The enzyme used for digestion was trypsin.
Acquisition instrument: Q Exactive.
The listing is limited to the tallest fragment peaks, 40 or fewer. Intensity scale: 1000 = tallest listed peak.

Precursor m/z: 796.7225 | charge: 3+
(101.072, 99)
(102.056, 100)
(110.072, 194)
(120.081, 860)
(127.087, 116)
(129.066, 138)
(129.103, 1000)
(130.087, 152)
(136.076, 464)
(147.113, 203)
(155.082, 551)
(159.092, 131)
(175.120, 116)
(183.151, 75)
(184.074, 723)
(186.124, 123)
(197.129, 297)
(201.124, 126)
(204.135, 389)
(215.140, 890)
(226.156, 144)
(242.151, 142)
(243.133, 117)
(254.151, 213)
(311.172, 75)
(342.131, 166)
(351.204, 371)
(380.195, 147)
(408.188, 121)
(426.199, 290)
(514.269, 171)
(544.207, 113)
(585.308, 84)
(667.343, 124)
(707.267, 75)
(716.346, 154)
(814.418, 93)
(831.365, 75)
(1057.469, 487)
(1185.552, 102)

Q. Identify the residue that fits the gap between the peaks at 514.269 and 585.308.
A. Taking the difference yields 71.039, in agreement with alanine (A), residue mass 71.037.

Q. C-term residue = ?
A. K, lysine.

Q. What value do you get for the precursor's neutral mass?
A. Taking the proton mass 1.00728 off the m/z and then multiplying by 3 gives 2387.146 Da.

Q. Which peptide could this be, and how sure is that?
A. EIPGVGDLQFFKPEDMAYFGK
Confidence: 99%

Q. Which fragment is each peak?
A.
129.103  y1-H2O
215.140  a2
120.081  immonium F
155.082  internal-PG
1057.469  y9
136.076  immonium Y
204.135  y2
351.204  y3
426.199  internal-PGVGD
254.151  internal-PGV
147.113  y1
514.269  y4
342.131  internal-PED
716.346  y6
130.087  y1-NH3
226.156  internal-KP
242.151  internal-LQ
186.124  y2-H2O
243.133  b2
127.087  internal-PG-CO
544.207  internal-PEDMA
1185.552  y10
102.056  a1
101.072  immonium Q
585.308  y5
831.365  y7
311.172  internal-PGVG

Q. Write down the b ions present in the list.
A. b2.

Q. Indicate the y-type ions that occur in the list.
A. y1, y2, y3, y4, y5, y6, y7, y9 and y10.

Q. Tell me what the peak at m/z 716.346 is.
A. mz=716.346; ion=y6; description=the last 6 residues (MAYFGK), charge 1+